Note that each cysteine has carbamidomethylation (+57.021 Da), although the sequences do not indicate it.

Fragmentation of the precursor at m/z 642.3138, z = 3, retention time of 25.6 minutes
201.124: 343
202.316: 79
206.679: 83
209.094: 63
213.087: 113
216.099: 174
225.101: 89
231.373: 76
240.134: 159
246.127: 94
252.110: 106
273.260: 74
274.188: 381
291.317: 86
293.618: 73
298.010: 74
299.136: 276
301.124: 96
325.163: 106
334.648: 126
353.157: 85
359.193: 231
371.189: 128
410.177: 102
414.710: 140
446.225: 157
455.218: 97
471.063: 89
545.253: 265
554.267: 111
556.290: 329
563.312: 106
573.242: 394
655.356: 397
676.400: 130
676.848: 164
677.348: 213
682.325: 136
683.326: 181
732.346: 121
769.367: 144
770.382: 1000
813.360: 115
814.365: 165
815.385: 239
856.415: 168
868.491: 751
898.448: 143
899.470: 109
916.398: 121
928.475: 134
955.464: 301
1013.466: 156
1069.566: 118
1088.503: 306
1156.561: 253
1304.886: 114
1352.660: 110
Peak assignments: 556.29: y4 | 655.36: y5 | 770.38: y6 | 1156.56: y9 | 676.85: y11++ | 216.10: b3 | 353.16: b4 | 410.18: b5 | 573.24: b6 | 769.37: b8 | 325.16: a4 | 677.35: y11++ 13C
Proposed peptide: GASHGYPVEEKDVYAFR
Match confidence: very strong
Lower-ranked matches: none in contention
Molecular formula: C87H125N23O27; Intensity explained: 31%; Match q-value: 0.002; Neutral mass: 1923.920 Da

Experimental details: Sample from Galleria mellonella. Conditions of this sample: material: saliva; time: larva; medium: beeswax. The protease used was trypsin. What were the spectra measured on? Q Exactive HF.